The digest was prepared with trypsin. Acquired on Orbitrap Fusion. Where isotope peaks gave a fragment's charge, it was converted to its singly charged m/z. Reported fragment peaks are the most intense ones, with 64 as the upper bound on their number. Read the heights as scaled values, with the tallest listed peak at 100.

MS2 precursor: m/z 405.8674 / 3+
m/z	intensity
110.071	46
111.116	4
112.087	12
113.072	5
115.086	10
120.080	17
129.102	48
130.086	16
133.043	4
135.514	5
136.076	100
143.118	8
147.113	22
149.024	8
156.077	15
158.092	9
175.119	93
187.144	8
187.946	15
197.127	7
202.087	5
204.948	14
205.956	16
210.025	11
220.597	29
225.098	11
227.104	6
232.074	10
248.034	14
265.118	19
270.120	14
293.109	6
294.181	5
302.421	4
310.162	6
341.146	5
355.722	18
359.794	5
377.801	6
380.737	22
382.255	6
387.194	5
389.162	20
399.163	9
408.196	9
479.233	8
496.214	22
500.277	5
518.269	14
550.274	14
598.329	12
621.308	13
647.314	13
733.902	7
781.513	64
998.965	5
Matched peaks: 156.08 (y1), 270.12 (y2), 399.16 (y3), 496.21 (y4), 408.20 (b4), 479.23 (b5), 550.27 (b6), 621.31 (b7), 115.09 (a2), 110.07 (Imm-H)
Call: AAHQAAAVPENH [99%]
Chemical formula: C51H78N18O17; Calculated mass: 1214.5792 Da; Matched intensity: 18%; Cleavages seen: 8 of 11; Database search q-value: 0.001; Neutral mass: 1214.580 Da; Residues the ladder does not order: A1-Q4